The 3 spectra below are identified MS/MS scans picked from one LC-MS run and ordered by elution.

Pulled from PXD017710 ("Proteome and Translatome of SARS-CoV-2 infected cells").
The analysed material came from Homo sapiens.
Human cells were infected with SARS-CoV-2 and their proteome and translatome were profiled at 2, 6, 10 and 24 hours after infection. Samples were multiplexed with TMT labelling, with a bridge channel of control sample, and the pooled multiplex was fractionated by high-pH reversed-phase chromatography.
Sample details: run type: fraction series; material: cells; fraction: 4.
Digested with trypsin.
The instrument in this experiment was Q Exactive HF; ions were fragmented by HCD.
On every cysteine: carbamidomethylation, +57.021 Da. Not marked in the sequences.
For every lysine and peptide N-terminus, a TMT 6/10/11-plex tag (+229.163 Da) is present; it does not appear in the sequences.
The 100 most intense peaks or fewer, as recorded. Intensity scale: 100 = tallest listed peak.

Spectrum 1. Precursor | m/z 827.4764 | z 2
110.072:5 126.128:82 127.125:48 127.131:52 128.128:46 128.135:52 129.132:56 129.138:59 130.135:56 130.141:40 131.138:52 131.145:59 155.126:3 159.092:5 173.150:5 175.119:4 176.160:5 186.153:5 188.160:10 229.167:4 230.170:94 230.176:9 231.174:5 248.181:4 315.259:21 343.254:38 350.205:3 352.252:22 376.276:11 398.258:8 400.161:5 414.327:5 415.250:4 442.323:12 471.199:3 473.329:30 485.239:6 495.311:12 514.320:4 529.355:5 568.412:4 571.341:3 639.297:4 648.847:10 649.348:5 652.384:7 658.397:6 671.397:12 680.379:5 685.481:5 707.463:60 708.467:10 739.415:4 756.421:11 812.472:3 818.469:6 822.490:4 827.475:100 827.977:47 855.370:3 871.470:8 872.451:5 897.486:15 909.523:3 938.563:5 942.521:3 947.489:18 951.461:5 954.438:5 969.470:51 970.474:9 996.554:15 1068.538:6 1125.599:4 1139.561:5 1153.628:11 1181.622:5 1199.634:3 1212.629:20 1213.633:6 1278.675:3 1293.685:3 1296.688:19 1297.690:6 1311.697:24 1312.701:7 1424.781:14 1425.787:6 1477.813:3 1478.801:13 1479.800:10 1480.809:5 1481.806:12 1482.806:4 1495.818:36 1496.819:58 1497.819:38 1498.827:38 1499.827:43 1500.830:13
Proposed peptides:
#1 LVSESSDVLPK + a sodium ion in place of a proton (+21.982 Da) (site open), probability 0.90
Peak assignments:
126.128 reporter
127.125 reporter
127.131 reporter
128.128 reporter
128.135 reporter
129.132 reporter
129.138 reporter
130.135 reporter
130.141 reporter
131.138 reporter
131.145 reporter
230.170 tag ion
231.174 tag ion isotope
315.259 a1
343.254 b1
376.276 y1
414.327 a2
442.323 b2
473.329 y2
529.355 b3
658.397 b4
685.481 y4
818.469 prec-H2O++
822.490 y5
827.475 prec++
827.977 prec++ isotope
909.523 y6
951.461 b7-H2O
969.470 b7
970.474 b7 isotope
996.554 y7
1068.538 b8
1125.599 y8
1153.628 a9
1181.622 b9
1212.629 y9
1213.633 y9 isotope
1278.675 b10
1293.685 y10-H2O
1311.697 y10
1312.701 y10 isotope

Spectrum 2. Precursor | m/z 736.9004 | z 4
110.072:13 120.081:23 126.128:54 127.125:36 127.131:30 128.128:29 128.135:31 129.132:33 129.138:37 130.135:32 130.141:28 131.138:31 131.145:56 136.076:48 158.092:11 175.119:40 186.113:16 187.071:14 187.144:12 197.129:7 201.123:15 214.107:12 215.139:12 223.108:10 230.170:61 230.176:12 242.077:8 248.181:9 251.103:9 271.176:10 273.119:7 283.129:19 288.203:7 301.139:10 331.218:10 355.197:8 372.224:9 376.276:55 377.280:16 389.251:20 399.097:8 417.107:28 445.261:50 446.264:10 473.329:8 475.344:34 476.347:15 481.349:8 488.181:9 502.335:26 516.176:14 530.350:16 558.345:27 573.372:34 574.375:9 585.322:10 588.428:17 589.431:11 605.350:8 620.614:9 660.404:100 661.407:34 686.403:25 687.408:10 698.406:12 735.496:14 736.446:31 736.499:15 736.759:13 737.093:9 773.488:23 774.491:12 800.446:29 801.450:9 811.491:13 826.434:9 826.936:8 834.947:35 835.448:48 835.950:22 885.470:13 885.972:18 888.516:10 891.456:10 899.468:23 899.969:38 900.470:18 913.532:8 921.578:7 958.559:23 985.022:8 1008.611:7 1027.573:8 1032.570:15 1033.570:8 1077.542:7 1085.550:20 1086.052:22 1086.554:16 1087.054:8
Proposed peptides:
#1 TNIQNLNQLREDELGSDISALTLR at M+2, probability 0.99
Order taken from the database: Q8-D12, G15-S16
Peak assignments:
126.128 reporter
127.125 reporter
127.131 reporter
128.128 reporter
128.135 reporter
129.132 reporter
129.138 reporter
130.135 reporter
130.141 reporter
131.138 reporter
131.145 reporter
158.092 y1-NH3
175.119 y1
187.144 int. LT-CO
197.129 int. LT-H2O
201.123 int. IS
215.139 int. LT
230.170 tag ion
271.176 y2-NH3
288.203 y2
331.218 b1
372.224 y3-NH3
389.251 y3
445.261 b2
446.264 b2 isotope
502.335 y4
530.350 a3
558.345 b3
573.372 y5
574.375 y5 isotope
660.404 y6
661.407 y6 isotope
686.403 b4
687.408 b4 isotope
773.488 y7
774.491 y7 isotope
800.446 b5
801.450 b5 isotope
826.434 b12-NH3++
826.936 b12-NH3++ isotope
834.947 b12++
835.448 b12++ isotope
835.950 b12++ 2nd isotope
885.470 y16-H2O++
885.972 y16-NH3++
888.516 y8
899.468 b13++
899.969 b13++ isotope
900.470 b13++ 2nd isotope
913.532 b6
1027.573 b7
1032.570 y10
1033.570 y10 isotope
1085.550 b17++
1086.052 b17++ isotope
1086.554 b17++ 2nd isotope
1087.054 b17++ 3rd isotope

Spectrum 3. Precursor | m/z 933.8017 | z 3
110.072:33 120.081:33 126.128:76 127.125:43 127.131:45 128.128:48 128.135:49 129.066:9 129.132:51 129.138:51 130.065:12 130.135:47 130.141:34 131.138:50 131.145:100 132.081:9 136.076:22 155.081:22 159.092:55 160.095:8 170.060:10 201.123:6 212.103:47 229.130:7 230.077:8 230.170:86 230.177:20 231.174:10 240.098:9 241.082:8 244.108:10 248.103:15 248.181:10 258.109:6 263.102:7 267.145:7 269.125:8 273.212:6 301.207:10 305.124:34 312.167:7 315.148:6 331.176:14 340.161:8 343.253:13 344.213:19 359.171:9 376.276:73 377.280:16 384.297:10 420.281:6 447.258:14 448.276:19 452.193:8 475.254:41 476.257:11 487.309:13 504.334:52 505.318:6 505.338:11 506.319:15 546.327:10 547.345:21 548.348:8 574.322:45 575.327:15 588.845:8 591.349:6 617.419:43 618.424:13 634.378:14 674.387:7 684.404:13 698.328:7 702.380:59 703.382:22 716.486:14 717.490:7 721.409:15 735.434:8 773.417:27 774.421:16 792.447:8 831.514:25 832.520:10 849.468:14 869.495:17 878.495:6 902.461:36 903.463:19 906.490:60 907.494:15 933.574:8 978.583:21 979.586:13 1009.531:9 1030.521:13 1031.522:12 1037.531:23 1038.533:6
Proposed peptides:
#1 NMVQAEQENDTSGWFDVLQK at M+2, probability 0.90
#2 NMVQAEQEN(+0.98)DTSGWFDVLQK at M+1, probability 0.05
Order taken from the database: E8-W14
Peak assignments, taking the likeliest candidate:
120.081 imm F
126.128 reporter
127.125 reporter
127.131 reporter
128.128 reporter
128.135 reporter
129.132 reporter
129.138 reporter
130.135 reporter
130.141 reporter
131.138 reporter
131.145 reporter
159.092 imm W
160.095 imm W isotope
230.077 int. ND
230.170 tag ion
231.174 tag ion isotope
240.098 int. EQ-H2O
244.108 int. GW
258.109 int. EQ
263.102 int. FD
344.213 b1
376.276 y1
377.280 y1 isotope
447.258 a2
475.254 b2
476.257 b2 isotope
487.309 y2-NH3
504.334 y2
505.338 y2 isotope
546.327 a3
574.322 b3
575.327 b3 isotope
617.419 y3
618.424 y3 isotope
674.387 a4
702.380 b4
703.382 b4 isotope
716.486 y4
717.490 y4 isotope
773.417 b5
774.421 b5 isotope
831.514 y5
832.520 y5 isotope
902.461 b6
903.463 b6 isotope
978.583 y6
979.586 y6 isotope
1030.521 b7
1031.522 b7 isotope